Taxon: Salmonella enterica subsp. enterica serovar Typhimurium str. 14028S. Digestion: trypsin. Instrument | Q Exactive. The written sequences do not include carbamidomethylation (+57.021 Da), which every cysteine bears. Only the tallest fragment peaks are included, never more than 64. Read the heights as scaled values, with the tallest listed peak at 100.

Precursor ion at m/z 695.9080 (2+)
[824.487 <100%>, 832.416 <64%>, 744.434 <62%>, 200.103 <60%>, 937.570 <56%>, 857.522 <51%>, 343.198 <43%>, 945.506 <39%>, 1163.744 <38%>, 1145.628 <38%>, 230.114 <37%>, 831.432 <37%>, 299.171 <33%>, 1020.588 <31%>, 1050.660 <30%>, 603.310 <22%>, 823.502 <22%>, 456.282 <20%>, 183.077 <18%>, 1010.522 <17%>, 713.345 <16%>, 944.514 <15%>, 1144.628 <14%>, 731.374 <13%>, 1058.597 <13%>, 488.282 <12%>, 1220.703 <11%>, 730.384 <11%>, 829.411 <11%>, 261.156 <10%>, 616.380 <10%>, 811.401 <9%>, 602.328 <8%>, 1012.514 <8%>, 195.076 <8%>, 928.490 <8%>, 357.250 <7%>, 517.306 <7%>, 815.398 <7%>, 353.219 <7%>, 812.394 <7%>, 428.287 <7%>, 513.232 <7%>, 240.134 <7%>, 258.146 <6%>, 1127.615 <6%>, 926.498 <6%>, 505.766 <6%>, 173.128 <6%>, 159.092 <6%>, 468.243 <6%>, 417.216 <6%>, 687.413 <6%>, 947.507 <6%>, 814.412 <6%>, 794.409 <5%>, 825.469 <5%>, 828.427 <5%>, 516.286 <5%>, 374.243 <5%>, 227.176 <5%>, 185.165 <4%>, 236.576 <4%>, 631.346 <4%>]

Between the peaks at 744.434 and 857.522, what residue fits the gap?
Measured gap 113.088 versus residue mass 113.084: a match to leucine or isoleucine (L/I).

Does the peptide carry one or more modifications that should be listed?
No.

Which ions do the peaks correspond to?
517.306 y5+
616.380 y6+ +V
687.413 y7+ +A
744.434 y8+ +G
857.522 y9+ +L
1020.588 y10+ +Y
1220.703 y12+ +SL
258.146 b3+ +AVS
240.134 b3-H2O+
353.219 b4-H2O+
516.286 b5-H2O+

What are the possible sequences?
AVSLYLGAVAATVR (99%)